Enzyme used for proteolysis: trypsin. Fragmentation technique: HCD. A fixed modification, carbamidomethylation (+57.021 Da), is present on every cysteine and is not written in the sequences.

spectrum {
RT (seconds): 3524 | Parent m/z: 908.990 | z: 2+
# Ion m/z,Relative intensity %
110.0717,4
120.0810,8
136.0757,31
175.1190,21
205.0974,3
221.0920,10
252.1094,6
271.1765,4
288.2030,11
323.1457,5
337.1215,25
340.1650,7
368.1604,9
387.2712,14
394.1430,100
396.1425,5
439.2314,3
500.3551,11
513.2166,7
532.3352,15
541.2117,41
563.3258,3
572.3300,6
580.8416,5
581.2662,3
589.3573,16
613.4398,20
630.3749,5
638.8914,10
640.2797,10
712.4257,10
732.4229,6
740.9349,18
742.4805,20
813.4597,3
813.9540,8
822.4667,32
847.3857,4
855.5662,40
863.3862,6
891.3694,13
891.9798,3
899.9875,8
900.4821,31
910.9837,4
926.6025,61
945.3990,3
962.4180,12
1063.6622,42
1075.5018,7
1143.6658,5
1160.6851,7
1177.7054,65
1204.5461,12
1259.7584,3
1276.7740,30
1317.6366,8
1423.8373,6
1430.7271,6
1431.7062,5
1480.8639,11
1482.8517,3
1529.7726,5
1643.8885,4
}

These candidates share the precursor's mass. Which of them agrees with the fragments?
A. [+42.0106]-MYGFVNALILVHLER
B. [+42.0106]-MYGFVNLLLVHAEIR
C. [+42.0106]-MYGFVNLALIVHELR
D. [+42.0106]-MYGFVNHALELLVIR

Candidate D. Counting the matched b and y ions gives 16 for A, 18 for B, 18 for C and 28 for D.

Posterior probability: 99%
Labelled peaks: 110.0717: H immonium; 120.0810: F immonium; 136.0757: Y immonium; 175.1190: y1; 205.0974: GF internal; 221.0920: YG internal; 252.1094: NH internal; 271.1765: y2-17; 288.2030: y2; 323.1457: NHA internal; 337.1215: b2; 368.1604: YGF internal; 387.2712: y3; 394.1430: b3; 500.3551: y4; 513.2166: a4; 532.3352: y9^2; 541.2117: b4; 580.8416: y10-17^2; 589.3573: y10^2; 613.4398: y5; 630.3749: y11-17^2; 638.8914: y11^2; 640.2797: b5; 712.4257: y12^2; 732.4229: y13-17^2; 740.9349: y13^2; 742.4805: y6; 813.4597: y14-18^2; 813.9540: y14-17^2; 822.4667: y14^2; 855.5662: y7; 899.9875: prec-18^2; 900.4821: prec-17^2; 926.6025: y8; 945.3990: b8-17; 962.4180: b8; 1063.6622: y9; 1075.5018: b9; 1160.6851: y10-17; 1177.7054: y10; 1204.5461: b10; 1259.7584: y11-17; 1276.7740: y11; 1317.6366: b11; 1423.8373: y12; 1480.8639: y13; 1529.7726: b13